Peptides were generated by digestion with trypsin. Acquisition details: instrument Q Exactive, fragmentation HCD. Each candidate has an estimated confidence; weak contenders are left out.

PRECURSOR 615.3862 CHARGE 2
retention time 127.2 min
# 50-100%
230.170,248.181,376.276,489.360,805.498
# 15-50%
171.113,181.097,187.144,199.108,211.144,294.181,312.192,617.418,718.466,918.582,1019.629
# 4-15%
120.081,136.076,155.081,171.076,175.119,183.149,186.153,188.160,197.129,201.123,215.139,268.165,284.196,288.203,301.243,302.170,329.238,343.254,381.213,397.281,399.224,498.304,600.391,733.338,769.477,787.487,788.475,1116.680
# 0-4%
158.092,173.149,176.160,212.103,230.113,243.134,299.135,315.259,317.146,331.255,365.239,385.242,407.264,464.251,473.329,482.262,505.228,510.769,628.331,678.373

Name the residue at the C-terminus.
K, that is, lysine.

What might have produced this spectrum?
IPTISTQLK[+229.1629], firm

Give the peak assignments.
y5 805.498; y1 376.276; whole tag 230.170; y2 489.360; int PT 199.108; y4 718.466; int PT-H2O 181.097; b3-H2O 294.181; y3 617.418; b3 312.192; y6 918.582; y7 1019.629; int PT-CO 171.113; int TI-CO 187.144; b2 211.144; a2 183.149; y3-NH3 600.391; y5-H2O 787.487; int TI-H2O 197.129; int TI 215.139; int PTIS 399.224; int IS 201.123; y5-NH3 788.475; int TIS 302.170; a3 284.196; y8 1116.680; int PTISTQ 628.331; int TQ 230.113; int STQ-H2O 299.135; b4-H2O 407.264; int STQ 317.146; int TQ-H2O 212.103

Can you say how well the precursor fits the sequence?
Calculated m/z 615.3870 implies an error of -1.2 ppm.

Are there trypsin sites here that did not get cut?
No.